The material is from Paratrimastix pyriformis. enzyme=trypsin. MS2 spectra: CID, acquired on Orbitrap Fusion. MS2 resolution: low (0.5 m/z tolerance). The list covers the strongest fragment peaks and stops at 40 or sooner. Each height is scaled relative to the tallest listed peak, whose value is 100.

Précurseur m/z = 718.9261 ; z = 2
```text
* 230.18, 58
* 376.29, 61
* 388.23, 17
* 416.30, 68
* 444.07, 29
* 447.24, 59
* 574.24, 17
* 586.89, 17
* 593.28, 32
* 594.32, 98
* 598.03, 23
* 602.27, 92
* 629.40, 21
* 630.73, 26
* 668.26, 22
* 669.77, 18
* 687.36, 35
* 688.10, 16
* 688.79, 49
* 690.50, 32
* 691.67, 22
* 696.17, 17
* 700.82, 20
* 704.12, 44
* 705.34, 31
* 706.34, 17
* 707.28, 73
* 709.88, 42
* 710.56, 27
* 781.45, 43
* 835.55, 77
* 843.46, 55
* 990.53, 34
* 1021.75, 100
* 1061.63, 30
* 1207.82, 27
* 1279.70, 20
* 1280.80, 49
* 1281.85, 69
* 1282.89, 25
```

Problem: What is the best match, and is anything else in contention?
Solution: (+229.16)-WWLQFAK(+229.16)
Certainty: confident, 98%

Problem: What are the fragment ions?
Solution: 376.29 (y1), 388.23 (a1), 416.30 (b1), 447.24 (y2), 574.24 (a2), 594.32 (y3), 602.27 (b2), 687.36 (a3), 709.88 (precursor-H2O++), 835.55 (y5), 843.46 (b4), 990.53 (b5), 1021.75 (y6), 1061.63 (b6)

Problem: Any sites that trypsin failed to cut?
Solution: Zero.